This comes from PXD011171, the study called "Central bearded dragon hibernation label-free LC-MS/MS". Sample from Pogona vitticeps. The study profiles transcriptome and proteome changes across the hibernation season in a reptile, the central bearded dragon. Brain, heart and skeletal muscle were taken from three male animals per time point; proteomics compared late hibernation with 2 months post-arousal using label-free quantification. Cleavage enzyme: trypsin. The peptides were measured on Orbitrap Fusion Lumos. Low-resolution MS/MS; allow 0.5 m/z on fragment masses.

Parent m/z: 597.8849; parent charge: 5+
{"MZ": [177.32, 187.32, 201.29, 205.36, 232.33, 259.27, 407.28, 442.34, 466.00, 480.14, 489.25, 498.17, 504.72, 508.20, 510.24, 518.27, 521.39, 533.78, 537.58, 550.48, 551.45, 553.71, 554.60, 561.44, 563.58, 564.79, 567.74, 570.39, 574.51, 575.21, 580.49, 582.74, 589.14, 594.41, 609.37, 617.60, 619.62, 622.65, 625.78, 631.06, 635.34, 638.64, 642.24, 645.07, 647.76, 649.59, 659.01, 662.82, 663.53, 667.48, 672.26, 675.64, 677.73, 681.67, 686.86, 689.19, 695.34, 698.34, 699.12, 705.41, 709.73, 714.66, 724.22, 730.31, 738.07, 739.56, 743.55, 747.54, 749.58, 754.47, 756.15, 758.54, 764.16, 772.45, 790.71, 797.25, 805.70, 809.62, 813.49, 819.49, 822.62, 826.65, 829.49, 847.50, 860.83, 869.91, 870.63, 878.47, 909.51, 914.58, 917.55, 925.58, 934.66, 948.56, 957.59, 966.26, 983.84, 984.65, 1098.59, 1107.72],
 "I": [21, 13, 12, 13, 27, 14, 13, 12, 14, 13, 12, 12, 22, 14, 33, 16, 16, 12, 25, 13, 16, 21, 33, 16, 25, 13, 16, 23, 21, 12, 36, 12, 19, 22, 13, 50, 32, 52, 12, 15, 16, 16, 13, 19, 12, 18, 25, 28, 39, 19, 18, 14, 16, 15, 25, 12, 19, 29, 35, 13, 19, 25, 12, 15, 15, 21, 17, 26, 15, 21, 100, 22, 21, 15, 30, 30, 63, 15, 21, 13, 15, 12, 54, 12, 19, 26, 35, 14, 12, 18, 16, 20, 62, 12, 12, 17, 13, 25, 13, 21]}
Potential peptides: {"GFGFVTYSC(+57.02)VEEVDASMAARPHKVDGR": "99%"}
Modifications: carbamidomethylation on C9
Elemental formula: C129H197N37O41S2
Theoretical neutral mass: 2984.3909 Da
Mass error: -0.9 ppm
Bond coverage: 10 of 26
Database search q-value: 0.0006
Protein: Heterogeneous nuclear ribonucleoprotein A3 isoform X1 (HNRNPA3, A0ABM5EU15)
Residues: 74-100
Taxon: Pogona vitticeps
Measured neutral mass: 2984.388 Da
Explained peaks:
232.33: y2
508.20: b5
574.51: y5 or y16-H2O(3+)
580.49: y16(3+)
609.37: b6
619.62: y11(2+)
698.34: y13(2+)
756.15: y14(2+)
772.45: b7
805.70: y15(2+)
869.91: y16(2+)
934.66: y17(2+)
1107.72: y20(2+)